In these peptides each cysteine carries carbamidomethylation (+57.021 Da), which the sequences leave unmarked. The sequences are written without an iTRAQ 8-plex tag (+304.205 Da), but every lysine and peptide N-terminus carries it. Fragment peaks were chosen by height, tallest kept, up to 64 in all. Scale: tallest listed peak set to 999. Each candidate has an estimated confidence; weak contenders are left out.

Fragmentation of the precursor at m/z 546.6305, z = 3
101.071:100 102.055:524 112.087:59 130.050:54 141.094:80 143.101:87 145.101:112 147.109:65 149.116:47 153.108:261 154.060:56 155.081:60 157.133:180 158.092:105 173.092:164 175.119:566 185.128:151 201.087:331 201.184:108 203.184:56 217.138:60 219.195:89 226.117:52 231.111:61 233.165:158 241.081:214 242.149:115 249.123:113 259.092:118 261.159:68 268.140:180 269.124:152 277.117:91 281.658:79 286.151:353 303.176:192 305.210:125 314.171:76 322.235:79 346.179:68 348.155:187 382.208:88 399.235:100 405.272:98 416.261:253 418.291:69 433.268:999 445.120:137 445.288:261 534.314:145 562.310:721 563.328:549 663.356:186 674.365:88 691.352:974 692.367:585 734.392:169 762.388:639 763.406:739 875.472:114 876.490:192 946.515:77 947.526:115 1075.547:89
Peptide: QEEALAEFLQR
Match probability: 99%
Modified residues: only the fixed ones; Error: -1.9 ppm; Source protein: Vacuolar protein sorting-associated protein 18 homolog (Vps18, F7F0E9); Residues: 465-475; Neutral mass: 1636.870 Da; Residues the ladder does not order: none
What each peak is: 101.071 immonium Q, 102.055 immonium E, 112.087 immonium R-NH3, 157.133 int AL-CO, 158.092 y1-NH3+, 173.092 int EA-CO, 175.119 y1+, 185.128 int AL, 201.087 int EA, 233.165 int FL-CO, 241.081 int EE-H2O, 242.149 int LQ, 249.123 int EF-CO, 259.092 int EE, 261.159 int FL, 277.117 int EF, 286.151 y2-NH3+, 303.176 y2+, 305.210 cleaved tag, 314.171 int EAL, 348.155 int AEF, 382.208 y6++, 399.235 y3-NH3+, 405.272 a1+, 416.261 y3+, 433.268 b1+, 534.314 a2+, 562.310 b2+, 563.328 y4+, 663.356 a3+, 674.365 y5-H2O+, 691.352 b3+, 692.367 y5+, 734.392 a4+, 762.388 b4+, 763.406 y6+, 875.472 b5+, 876.490 y7+, 946.515 b6+, 947.526 y8+, 1075.547 b7+

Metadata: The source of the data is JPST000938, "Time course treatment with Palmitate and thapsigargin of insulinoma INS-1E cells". The material is from Rattus rattus. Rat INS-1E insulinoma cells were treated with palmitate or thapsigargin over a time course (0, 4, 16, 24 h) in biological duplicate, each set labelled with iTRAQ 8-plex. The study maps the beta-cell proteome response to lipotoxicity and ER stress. Sample conditions: material: INS-1E insulinoma cells; strain: INS-1E. The enzyme used for digestion was trypsin. Note that the data were acquired on LTQ Orbitrap Velos with HCD fragmentation.